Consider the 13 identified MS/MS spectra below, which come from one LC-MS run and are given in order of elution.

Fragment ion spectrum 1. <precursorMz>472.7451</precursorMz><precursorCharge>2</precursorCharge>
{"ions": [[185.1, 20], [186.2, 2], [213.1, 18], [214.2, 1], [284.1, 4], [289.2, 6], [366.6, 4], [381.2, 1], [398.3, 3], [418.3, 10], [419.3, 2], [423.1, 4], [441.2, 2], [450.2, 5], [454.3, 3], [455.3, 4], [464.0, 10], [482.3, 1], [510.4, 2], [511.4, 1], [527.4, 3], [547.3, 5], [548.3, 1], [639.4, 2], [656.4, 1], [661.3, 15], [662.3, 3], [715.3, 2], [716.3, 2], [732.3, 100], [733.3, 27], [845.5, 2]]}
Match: VIANEEGGR [firm]
Marked peaks:
- 185.1: a2
- 213.1: b2
- 284.1: b3
- 289.2: y3
- 366.6: y7++
- 381.2: b4-NH3
- 398.3: b4
- 418.3: y4
- 419.3: y4 iso1
- 464.0: prec-H2O++
- 510.4: b5-NH3
- 511.4: b5-NH3 iso1
- 527.4: b5
- 547.3: y5
- 548.3: y5 iso1
- 639.4: b6-NH3
- 661.3: y6
- 662.3: y6 iso1
- 715.3: y7-NH3
- 732.3: y7
- 733.3: y7 iso1

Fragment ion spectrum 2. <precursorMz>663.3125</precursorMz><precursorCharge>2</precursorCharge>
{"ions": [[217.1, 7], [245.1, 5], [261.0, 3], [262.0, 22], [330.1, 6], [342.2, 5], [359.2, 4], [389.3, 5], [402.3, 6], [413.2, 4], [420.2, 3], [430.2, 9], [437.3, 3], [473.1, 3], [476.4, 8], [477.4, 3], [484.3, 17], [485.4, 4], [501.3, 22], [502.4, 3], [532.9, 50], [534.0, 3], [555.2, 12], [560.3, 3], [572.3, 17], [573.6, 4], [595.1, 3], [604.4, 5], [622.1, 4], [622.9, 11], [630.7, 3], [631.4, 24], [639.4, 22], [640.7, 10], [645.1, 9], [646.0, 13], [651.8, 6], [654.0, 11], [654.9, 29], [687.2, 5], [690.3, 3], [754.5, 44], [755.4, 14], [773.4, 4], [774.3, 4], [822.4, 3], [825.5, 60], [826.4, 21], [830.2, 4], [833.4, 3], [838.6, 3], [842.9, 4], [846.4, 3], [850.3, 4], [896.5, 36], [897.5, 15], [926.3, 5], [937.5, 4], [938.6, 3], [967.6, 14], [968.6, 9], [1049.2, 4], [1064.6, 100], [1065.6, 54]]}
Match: M(ox)NPAAADYSLTR [firm]
Marked peaks:
- 245.1: b2-NH3
- 262.0: b2
- 342.2: b3-NH3
- 359.2: b3
- 389.3: y3
- 402.3: a4
- 413.2: b4-NH3
- 430.2: b4
- 476.4: y4
- 477.4: y4 iso1
- 484.3: b5-NH3
- 485.4: b5-NH3 iso1
- 501.3: b5
- 502.4: b5 iso1
- 532.9: y10++
- 555.2: b6-NH3
- 572.3: b6
- 639.4: y5
- 687.2: b7
- 754.5: y6
- 755.4: y6 iso1
- 822.4: a8
- 825.5: y7
- 826.4: y7 iso1
- 833.4: b8-NH3
- 850.3: b8
- 896.5: y8
- 897.5: y8 iso1
- 937.5: b9
- 967.6: y9
- 968.6: y9 iso1
- 1064.6: y10
- 1065.6: y10 iso1

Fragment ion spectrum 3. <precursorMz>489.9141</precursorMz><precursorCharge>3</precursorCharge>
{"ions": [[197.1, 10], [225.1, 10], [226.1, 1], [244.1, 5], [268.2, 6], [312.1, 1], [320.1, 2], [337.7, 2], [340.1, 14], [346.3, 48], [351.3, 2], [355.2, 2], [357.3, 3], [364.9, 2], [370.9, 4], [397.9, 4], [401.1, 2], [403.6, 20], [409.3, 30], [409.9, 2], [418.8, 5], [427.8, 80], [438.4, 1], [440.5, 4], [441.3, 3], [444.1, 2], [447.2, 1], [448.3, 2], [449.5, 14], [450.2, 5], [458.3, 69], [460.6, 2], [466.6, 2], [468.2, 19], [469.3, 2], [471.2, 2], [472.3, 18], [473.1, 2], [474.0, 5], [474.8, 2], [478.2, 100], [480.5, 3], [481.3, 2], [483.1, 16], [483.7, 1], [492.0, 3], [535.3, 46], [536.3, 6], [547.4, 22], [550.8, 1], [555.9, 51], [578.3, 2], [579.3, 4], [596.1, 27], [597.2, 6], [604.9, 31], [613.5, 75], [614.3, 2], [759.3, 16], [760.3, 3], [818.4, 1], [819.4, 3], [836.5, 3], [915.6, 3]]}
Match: ELDQQYRPSGFK [firm]
Marked peaks:
- 225.1: b2-H2O
- 268.2: y5++
- 340.1: b3-H2O
- 346.3: y6++
- 403.6: y10-H2O+++ or y10-NH3+++
- 409.3: y10+++
- 427.8: y7++
- 458.3: b7-H2O++ or a4
- 468.2: b4-H2O
- 483.1: y8-H2O++ or y8-NH3++
- 492.0: y8++
- 535.3: y5
- 536.3: y5 iso1
- 555.9: y9++
- 596.1: b5-H2O
- 613.5: y10++
- 759.3: b6-H2O
- 760.3: b6-H2O iso1
- 836.5: y7-H2O

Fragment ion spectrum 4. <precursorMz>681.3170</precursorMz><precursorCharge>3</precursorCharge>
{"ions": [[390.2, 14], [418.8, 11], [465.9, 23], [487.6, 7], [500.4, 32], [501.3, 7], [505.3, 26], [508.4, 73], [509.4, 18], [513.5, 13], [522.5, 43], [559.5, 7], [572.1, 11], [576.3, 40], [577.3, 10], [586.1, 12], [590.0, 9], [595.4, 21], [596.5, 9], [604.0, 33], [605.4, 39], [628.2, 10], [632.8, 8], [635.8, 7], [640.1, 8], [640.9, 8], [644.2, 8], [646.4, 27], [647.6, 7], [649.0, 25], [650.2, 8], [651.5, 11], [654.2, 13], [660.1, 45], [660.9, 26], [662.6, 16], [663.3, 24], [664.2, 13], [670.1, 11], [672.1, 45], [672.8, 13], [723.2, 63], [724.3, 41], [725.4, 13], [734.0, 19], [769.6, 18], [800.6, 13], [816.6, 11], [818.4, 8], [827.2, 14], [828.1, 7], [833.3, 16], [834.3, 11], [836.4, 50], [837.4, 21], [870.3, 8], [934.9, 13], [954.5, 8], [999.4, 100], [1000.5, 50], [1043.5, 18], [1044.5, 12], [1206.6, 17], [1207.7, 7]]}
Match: ADKEGAM(ox)NPIYIM(ox)ADSGAR [firm]
Marked peaks:
- 390.2: y4
- 418.8: y8++
- 465.9: b9++
- 500.4: y9++
- 505.3: y5
- 522.5: b10++
- 576.3: y6
- 577.3: y6 iso1
- 604.0: b11++
- 605.4: y11++
- 651.5: b12-H2O++
- 660.1: b12++
- 662.6: y12++
- 723.2: y7
- 734.0: b13++
- 769.6: b14++
- 827.2: b15++
- 833.3: b8
- 836.4: y8
- 837.4: y8 iso1
- 870.3: b16++
- 934.9: b18++
- 999.4: y9
- 1000.5: y9 iso1
- 1043.5: b10
- 1044.5: b10 iso1
- 1206.6: b11
- 1207.7: b11 iso1

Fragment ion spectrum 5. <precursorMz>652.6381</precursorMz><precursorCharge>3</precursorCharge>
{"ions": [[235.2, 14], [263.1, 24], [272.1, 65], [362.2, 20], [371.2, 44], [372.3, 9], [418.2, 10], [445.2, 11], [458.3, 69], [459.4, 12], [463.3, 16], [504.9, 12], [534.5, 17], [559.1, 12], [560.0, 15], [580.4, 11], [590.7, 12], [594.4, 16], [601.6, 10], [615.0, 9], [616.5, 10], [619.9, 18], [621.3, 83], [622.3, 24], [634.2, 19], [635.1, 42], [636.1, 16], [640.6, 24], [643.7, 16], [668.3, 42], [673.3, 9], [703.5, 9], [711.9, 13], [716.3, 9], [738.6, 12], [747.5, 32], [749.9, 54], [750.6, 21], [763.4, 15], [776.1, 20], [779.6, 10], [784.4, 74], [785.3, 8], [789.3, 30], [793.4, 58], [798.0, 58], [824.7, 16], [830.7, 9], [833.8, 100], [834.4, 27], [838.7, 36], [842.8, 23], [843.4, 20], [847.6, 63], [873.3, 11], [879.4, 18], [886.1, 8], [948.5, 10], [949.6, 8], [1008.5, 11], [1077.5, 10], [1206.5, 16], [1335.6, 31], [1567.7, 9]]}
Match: VYVTADNGQEEEYSVPR [firm]
Marked peaks:
- 235.2: a2
- 263.1: b2
- 272.1: y2
- 362.2: b3
- 371.2: y3
- 372.3: y3 iso1
- 445.2: b4-H2O
- 458.3: y4
- 459.4: y4 iso1
- 463.3: b4
- 504.9: y8++
- 621.3: y5
- 622.3: y5 iso1
- 668.3: b12++
- 711.9: y12++
- 747.5: y13++
- 749.9: b13++
- 763.4: b7
- 784.4: b14-H2O++
- 793.4: b14++
- 798.0: y14++
- 833.8: b15-H2O++
- 842.8: b15++
- 847.6: y15++
- 879.4: y7
- 948.5: b9
- 1008.5: y8
- 1077.5: b10
- 1206.5: b11
- 1335.6: b12

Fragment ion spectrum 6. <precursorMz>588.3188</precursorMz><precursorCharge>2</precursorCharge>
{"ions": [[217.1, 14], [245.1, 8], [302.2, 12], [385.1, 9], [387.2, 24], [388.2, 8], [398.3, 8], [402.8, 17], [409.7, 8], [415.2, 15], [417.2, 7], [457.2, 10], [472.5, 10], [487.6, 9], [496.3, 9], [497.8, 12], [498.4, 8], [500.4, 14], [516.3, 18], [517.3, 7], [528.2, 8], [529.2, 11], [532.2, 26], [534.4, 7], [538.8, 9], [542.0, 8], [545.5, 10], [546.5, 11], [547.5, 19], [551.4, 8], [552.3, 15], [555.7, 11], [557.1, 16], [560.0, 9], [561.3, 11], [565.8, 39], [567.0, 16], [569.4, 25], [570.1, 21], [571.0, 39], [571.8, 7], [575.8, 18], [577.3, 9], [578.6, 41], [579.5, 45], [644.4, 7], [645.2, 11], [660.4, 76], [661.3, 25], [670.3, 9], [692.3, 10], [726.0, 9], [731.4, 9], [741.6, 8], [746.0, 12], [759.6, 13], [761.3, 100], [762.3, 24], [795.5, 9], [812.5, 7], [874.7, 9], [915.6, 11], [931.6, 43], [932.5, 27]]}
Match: IMGITPQIM(ox)R [firm]
Marked peaks:
- 217.1: a2
- 245.1: b2
- 302.2: b3
- 387.2: a4
- 398.3: b4-NH3
- 415.2: b4
- 417.2: y3-H2O
- 516.3: b5
- 517.3: b5 iso1
- 579.5: prec-H2O++
- 660.4: y5
- 661.3: y5 iso1
- 741.6: b7
- 761.3: y6
- 762.3: y6 iso1
- 931.6: y8
- 932.5: y8 iso1

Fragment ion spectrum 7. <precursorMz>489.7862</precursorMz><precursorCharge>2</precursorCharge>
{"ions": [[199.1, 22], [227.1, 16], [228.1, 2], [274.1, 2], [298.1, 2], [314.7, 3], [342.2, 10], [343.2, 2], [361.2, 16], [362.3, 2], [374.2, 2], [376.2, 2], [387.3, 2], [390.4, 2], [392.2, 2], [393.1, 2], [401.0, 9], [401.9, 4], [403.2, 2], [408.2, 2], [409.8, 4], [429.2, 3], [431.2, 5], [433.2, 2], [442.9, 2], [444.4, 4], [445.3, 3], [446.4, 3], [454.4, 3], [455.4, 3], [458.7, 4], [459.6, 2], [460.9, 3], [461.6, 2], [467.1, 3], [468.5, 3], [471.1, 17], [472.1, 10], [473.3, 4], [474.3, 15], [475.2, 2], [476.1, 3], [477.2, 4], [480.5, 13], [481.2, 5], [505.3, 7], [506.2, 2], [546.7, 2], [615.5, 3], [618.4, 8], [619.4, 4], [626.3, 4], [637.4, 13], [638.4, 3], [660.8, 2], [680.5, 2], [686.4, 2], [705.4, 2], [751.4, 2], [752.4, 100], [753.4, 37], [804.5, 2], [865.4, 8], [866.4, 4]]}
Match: ILDYLSVR [firm]
Marked peaks:
- 199.1: a2
- 227.1: b2
- 274.1: y2
- 342.2: b3
- 361.2: y3
- 362.3: y3 iso1
- 474.3: y4
- 475.2: y4 iso1
- 505.3: b4
- 506.2: b4 iso1
- 618.4: b5
- 637.4: y5
- 638.4: y5 iso1
- 705.4: b6
- 752.4: y6
- 753.4: y6 iso1
- 804.5: b7
- 865.4: y7
- 866.4: y7 iso1

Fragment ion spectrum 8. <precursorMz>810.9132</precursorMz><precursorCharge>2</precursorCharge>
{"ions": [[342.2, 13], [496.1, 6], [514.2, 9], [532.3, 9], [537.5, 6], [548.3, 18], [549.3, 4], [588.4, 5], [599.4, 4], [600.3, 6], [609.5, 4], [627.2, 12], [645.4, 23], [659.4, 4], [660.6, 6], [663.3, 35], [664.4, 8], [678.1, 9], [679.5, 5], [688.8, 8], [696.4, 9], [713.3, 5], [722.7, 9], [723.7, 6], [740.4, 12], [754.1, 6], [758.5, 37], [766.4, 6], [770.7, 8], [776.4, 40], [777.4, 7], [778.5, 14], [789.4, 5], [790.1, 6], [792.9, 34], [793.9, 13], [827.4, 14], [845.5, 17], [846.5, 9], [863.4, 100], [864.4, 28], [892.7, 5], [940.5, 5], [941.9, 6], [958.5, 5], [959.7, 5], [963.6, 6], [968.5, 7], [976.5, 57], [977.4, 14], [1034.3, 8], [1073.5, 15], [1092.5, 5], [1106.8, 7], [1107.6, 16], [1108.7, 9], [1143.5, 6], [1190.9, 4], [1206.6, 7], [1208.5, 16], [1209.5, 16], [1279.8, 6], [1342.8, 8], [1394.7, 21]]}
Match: LIDATMISIDGTENK [firm]
Marked peaks:
- 342.2: b3
- 496.1: b5-H2O
- 514.2: b5
- 548.3: y5
- 549.3: y5 iso1
- 627.2: b6-H2O
- 645.4: b6
- 663.3: y6
- 664.4: y6 iso1
- 688.8: y13-H2O++
- 740.4: b7-H2O
- 758.5: b7
- 776.4: y7
- 777.4: y7 iso1
- 827.4: b8-H2O
- 845.5: b8
- 846.5: b8 iso1
- 863.4: y8
- 864.4: y8 iso1
- 940.5: b9-H2O
- 976.5: y9
- 977.4: y9 iso1
- 1073.5: b10
- 1107.6: y10
- 1108.7: y10 iso1
- 1208.5: y11
- 1394.7: y13

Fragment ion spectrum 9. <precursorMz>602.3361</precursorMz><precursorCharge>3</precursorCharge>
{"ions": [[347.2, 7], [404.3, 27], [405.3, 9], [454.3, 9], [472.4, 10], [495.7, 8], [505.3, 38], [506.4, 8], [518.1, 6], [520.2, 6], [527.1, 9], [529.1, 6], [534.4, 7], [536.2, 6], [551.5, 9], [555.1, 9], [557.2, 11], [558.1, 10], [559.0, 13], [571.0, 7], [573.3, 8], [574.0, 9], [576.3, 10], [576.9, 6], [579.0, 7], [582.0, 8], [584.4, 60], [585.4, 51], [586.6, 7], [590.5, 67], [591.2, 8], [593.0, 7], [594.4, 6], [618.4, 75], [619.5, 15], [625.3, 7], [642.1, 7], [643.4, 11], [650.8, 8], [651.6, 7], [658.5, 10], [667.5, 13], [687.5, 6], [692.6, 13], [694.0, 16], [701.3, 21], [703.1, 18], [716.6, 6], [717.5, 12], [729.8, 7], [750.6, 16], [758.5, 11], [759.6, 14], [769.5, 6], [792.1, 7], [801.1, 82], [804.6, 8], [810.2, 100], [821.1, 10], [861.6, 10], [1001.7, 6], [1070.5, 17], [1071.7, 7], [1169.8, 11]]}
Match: AVTLSTLEEGSVLTGTVK [firm]
Marked peaks:
- 347.2: y3
- 404.3: y4
- 405.3: y4 iso1
- 454.3: b5-H2O
- 472.4: b5
- 505.3: y5
- 506.4: y5 iso1
- 551.5: y11-H2O++
- 573.3: b6
- 594.4: b12++
- 618.4: y6
- 619.5: y6 iso1
- 650.8: b13++
- 658.5: y13-H2O++ or a7
- 667.5: y13++
- 692.6: b14-H2O++
- 701.3: b14++
- 717.5: y7
- 758.5: y15-H2O++
- 804.6: y8
- 821.1: b17-H2O++
- 861.6: y9
- 1001.7: b10

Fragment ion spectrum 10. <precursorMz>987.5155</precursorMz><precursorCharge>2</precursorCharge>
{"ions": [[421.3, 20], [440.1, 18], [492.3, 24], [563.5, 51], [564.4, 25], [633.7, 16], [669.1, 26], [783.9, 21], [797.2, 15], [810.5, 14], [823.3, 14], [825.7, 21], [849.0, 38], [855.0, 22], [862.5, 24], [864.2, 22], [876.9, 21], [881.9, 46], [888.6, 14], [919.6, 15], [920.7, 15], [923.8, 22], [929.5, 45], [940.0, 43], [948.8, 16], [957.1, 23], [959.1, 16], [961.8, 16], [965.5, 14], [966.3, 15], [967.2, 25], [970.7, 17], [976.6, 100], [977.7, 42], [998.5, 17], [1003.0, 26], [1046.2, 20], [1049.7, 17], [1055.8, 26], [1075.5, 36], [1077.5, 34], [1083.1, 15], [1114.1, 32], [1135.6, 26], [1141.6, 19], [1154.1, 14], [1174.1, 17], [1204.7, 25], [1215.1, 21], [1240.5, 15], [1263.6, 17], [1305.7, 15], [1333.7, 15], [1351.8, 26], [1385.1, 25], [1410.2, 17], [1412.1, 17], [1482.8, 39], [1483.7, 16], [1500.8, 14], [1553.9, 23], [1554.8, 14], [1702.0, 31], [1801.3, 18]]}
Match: VILEGEEEVGGEGIAAFVR [firm]
Marked peaks:
- 421.3: y3
- 492.3: y4
- 563.5: y5
- 564.4: y5 iso1
- 862.5: y8
- 881.9: y17++
- 919.6: y9
- 976.6: y10
- 977.7: y10 iso1
- 998.5: b9
- 1075.5: y11
- 1204.7: y12
- 1333.7: y13
- 1482.8: b15
- 1483.7: b15 iso1
- 1553.9: b16
- 1554.8: b16 iso1

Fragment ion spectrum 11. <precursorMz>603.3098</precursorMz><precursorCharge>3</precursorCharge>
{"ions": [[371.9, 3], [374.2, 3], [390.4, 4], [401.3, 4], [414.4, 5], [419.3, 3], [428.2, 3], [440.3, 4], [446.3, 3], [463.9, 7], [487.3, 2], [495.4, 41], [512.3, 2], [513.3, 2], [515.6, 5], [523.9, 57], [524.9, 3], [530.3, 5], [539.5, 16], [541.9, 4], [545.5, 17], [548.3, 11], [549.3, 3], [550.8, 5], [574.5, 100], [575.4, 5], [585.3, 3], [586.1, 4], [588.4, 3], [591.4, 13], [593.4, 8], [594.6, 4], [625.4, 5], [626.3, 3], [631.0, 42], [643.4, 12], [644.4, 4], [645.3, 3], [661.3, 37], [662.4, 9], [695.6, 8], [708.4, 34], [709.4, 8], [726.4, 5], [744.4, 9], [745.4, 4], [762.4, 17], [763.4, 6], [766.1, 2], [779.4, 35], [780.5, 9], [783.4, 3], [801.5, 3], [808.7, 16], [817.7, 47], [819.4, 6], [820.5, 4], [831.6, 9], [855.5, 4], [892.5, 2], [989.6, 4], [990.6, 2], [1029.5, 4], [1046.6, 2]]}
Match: SSPFELTGPIADFDAIK [firm]
Marked peaks:
- 419.3: b4
- 446.3: y4
- 495.4: y9++
- 523.9: y10++
- 530.3: b5-H2O
- 548.3: b5
- 549.3: b5 iso1
- 550.8: b11++
- 574.5: y11++
- 593.4: y5
- 594.6: y5 iso1
- 631.0: y12++
- 643.4: b6-H2O
- 644.4: b6-H2O iso1
- 661.3: b6
- 662.4: b6 iso1
- 695.6: y13++
- 708.4: y6
- 709.4: y6 iso1
- 744.4: b7-H2O
- 745.4: b7-H2O iso1
- 762.4: b7
- 763.4: b7 iso1
- 779.4: y7
- 780.5: y7 iso1
- 808.7: y15-H2O++
- 817.7: y15++
- 819.4: b8
- 820.5: b8 iso1
- 831.6: b16++
- 892.5: y8
- 989.6: y9
- 990.6: y9 iso1
- 1029.5: b10
- 1046.6: y10

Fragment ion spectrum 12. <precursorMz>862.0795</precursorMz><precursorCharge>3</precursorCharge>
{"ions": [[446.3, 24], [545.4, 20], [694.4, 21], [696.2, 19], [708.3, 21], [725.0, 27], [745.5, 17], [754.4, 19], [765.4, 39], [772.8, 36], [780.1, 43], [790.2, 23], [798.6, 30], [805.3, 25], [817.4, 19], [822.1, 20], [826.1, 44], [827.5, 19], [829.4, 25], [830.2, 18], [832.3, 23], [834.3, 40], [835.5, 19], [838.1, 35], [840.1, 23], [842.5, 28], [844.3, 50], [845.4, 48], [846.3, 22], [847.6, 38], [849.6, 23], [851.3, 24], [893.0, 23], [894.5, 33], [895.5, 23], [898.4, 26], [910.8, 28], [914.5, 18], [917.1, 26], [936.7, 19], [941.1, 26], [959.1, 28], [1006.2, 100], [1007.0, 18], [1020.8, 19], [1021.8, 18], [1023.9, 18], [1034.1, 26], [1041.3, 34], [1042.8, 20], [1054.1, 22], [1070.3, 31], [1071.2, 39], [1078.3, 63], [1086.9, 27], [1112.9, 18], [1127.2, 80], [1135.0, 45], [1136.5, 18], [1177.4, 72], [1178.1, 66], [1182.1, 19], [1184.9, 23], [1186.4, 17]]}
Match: VMEMLSEHTLEGWFEGYVLTGR [good]
Marked peaks:
- 446.3: y4
- 545.4: y5
- 708.3: y6
- 765.4: y7
- 772.8: b13++
- 894.5: y8
- 895.5: y8 iso1
- 910.8: b15++
- 1020.8: b17++
- 1041.3: y9
- 1070.3: b18++
- 1177.4: b20++ or y20++

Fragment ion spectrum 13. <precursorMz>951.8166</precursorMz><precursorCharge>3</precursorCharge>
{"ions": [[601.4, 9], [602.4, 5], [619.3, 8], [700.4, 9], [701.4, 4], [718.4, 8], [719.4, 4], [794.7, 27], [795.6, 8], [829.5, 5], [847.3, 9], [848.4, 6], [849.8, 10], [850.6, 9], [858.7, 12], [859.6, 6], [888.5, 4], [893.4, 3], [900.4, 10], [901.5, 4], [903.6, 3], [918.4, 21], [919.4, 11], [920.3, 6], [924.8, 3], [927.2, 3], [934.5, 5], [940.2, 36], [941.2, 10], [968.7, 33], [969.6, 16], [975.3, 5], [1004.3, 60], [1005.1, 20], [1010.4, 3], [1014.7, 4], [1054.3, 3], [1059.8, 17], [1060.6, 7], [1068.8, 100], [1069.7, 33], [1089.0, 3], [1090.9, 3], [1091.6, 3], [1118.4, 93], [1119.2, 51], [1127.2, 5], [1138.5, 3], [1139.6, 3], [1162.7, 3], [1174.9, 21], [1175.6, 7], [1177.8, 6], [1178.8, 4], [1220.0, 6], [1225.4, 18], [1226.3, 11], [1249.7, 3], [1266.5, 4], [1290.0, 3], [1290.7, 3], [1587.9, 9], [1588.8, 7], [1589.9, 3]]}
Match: AGFETLVEAGYQPELAYFEVLHELK [firm]
Marked peaks:
- 601.4: b6-H2O
- 619.3: b6
- 700.4: b7-H2O
- 701.4: b7-H2O iso1
- 718.4: b7
- 719.4: b7 iso1
- 794.7: y13++ or b15-H2O++
- 847.3: b8
- 848.4: b8 iso1
- 858.7: y14++
- 900.4: b9-H2O
- 901.5: b9-H2O iso1
- 918.4: b9
- 919.4: b9 iso1
- 940.2: y15++
- 968.7: y16++
- 975.3: b10
- 1004.3: y17++
- 1014.7: y8
- 1068.8: y18++
- 1118.4: y19++
- 1138.5: b11
- 1174.9: y20++
- 1225.4: y21++
- 1266.5: b12
- 1587.9: y13
- 1588.8: y13 iso1

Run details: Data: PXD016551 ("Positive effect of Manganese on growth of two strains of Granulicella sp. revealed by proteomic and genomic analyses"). The biological material was derived from Granulicella sp. Cells bead-beaten in TE buffer, cytosolic proteins separated by SDS-PAGE, lanes cut into 10 slices, in-gel trypsin digestion; EASY-nLC II 76 min gradient, LTQ Orbitrap Velos, data-dependent top-20 CID, positive mode. The sample: strain: WH15; genome: CP042596; material: cells (cytosolic protein extract); time: day 4 of growth; medium: PSYL5 medium. Protein digestion was performed with trypsin. Acquisition: CID on LTQ Orbitrap Velos. The fragment scans are low resolution (about ±0.5 m/z).